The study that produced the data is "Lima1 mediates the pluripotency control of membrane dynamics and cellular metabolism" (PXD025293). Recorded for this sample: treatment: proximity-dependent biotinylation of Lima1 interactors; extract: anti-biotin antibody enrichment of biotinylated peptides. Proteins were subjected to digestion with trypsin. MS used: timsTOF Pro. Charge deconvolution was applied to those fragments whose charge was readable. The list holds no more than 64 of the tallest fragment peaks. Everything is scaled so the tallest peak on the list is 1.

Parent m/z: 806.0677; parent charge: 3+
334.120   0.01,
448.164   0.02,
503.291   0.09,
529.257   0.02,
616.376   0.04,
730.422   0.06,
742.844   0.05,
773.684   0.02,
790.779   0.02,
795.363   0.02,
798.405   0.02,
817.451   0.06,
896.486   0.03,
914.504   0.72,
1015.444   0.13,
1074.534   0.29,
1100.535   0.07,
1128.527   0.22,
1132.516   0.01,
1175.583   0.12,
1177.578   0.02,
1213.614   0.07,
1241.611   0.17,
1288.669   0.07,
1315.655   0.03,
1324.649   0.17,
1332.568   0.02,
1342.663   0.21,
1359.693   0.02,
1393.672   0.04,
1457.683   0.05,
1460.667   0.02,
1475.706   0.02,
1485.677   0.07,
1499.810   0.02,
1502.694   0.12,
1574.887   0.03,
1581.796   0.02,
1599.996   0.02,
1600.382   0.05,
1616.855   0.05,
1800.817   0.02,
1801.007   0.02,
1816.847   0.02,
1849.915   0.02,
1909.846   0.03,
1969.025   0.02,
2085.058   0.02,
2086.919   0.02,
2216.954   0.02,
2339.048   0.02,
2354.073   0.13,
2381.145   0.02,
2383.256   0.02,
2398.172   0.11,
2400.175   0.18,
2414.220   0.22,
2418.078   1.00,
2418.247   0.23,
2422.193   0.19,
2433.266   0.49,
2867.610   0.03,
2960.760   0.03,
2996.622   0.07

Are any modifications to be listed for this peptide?
Reportable modification: yes; oxidation on M1 and carbamidomethylation on C12.

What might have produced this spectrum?
M[+15.9949]WNPHLGYILTC[+57.0215]PSNLGTGLR
Conf.: 90%
Competing matches: MW[+15.9949]NPHLGYILTC[+57.0215]PSNLGTGLR 5%
These differ only in where the modification sits.

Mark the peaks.
y5 503.291 | y6 616.376 | y7 730.422 | y8 817.451 | y9 914.504 | y10 1074.534 | y11 1175.583 | y12 1288.669 | y18 1969.025 | b2 334.120 | b3 448.164 | b6 795.363 | b8 1015.444 | b9 1128.527 | b10 1241.611 | b11 1342.663 | b12 1502.694 | b15 1800.817 | y9-H2O 896.486 | y10-NH3^2+ 529.257 | b11-H2O 1324.649 | b12-H2O^2+ 742.844 | a9 1100.535 | a10 1213.614

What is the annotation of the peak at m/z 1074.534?
m/z 1074.534 is y10: the last 10 residues (CPSNLGTGLR), charge 1+.

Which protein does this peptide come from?
Creatine kinase B-type (Ckb, Q04447), residues 272 to 292.

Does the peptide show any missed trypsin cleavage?
There are none.

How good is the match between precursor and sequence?
Using the theoretical m/z of 806.0682, one obtains an error of -0.6 ppm.